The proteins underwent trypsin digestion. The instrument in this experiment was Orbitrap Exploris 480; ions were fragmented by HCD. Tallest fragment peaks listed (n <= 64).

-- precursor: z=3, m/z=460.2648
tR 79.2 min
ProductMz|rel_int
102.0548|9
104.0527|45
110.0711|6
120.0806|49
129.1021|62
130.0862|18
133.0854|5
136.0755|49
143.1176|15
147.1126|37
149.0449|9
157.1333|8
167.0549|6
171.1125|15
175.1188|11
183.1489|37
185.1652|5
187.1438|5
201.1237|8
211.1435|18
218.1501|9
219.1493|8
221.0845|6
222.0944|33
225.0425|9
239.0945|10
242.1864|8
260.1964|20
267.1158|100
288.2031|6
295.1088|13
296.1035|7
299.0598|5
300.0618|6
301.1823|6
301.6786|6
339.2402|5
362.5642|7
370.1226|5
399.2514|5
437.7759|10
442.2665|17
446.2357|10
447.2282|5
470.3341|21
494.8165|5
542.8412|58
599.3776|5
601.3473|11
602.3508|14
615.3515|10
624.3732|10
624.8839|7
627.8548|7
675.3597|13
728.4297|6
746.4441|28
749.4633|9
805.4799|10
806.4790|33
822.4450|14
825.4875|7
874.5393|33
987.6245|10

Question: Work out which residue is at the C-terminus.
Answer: K, lysine.

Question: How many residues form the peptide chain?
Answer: Its length is 11 residues.

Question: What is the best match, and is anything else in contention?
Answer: MYPLKFEPILK
Assignment confidence: 0.99

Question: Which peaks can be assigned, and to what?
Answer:
| m/z | ion |
|---|---|
| 147.1126 | y1 |
| 260.1964 | y2 |
| 187.1438 | y3^2 |
| 470.3341 | y4 |
| 599.3776 | y5 |
| 746.4441 | y6 |
| 874.5393 | y7 |
| 437.7759 | y7^2 |
| 987.6245 | y8 |
| 542.8412 | y9^2 |
| 624.3732 | y10^2 |
| 295.1088 | b2 |
| 129.1021 | y1-H2O |
| 130.0862 | y1-NH3 |
| 242.1864 | y2-H2O |
| 728.4297 | y6-H2O |
| 267.1158 | a2 |
| 183.1489 | int PL-CO |
| 211.1435 | int PL |
| 339.2402 | int PLK |
| 615.3515 | int PLKFE |
| 102.0548 | E immonium |
| 104.0527 | M immonium |
| 120.0806 | F immonium |
| 136.0755 | Y immonium |

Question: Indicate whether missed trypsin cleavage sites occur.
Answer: missed=1; after K5.

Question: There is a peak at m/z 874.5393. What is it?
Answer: m/z 874.5393 = y7; the last 7 residues (KFEPILK), charge 1+.

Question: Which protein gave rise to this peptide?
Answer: Phosphohexomutase (BT_0373, Q8AAU1, Bacteroides thetaiotaomicron), residues 1 to 11 (other genes whose proteins hold it: 9).

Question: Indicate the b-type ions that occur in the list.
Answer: b2.